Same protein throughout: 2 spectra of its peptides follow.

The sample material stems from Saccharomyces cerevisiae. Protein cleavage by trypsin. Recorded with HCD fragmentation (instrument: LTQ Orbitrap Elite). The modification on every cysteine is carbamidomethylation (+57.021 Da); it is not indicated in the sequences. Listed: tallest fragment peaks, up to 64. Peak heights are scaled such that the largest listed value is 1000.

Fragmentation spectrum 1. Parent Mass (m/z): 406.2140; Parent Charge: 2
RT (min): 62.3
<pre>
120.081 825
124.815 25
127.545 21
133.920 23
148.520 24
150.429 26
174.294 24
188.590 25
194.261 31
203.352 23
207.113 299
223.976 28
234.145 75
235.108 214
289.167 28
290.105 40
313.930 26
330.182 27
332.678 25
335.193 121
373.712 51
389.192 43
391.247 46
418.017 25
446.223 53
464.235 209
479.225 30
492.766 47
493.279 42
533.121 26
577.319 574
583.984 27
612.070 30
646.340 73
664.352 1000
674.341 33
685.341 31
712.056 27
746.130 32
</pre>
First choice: FSIETSK
Match confidence: 99%
Fragment assignments: 234.145: y2, 335.193: y3, 464.235: y4, 577.319: y5, 289.167: y5²⁺, 664.352: y6, 332.678: y6²⁺, 235.108: b2, 446.223: y4-H2O, 646.340: y6-H2O, 330.182: b3-H2O, 207.113: a2, 120.081: imm. F

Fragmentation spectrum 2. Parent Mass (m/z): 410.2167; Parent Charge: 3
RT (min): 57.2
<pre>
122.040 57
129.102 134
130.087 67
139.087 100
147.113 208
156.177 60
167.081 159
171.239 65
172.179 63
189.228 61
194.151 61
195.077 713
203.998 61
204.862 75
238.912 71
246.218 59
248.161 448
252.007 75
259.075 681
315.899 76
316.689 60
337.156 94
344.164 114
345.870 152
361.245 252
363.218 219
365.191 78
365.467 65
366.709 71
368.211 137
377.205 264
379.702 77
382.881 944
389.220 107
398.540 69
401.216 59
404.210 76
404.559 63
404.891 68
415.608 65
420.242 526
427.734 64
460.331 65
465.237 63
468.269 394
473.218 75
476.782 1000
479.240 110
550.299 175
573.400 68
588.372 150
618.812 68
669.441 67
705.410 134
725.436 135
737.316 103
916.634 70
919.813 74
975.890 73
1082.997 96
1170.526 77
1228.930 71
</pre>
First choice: EM(ox)LNHNLITK
Match confidence: 99%
Fragment assignments: 147.113: y1, 248.161: y2, 361.245: y3, 588.372: y5, 725.436: y6, 363.218: y6²⁺, 420.242: y7²⁺, 476.782: y8²⁺, 550.299: y9²⁺, 129.102: y1-H2O, 130.087: y1-NH3, 468.269: y8-NH3²⁺, 259.075: b2-H2O, 404.210: parent-H2O³⁺, 365.191: int LNH, 479.240: int LNHN

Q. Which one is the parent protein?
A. Succinate--CoA ligase [ADP-forming] subunit beta, mitochondrial (LSC2, P53312).

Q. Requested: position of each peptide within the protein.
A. EMLNHNLITK (112-121), FSIETSK (184-190).

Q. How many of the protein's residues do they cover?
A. 17 of 427 residues, which is 4%.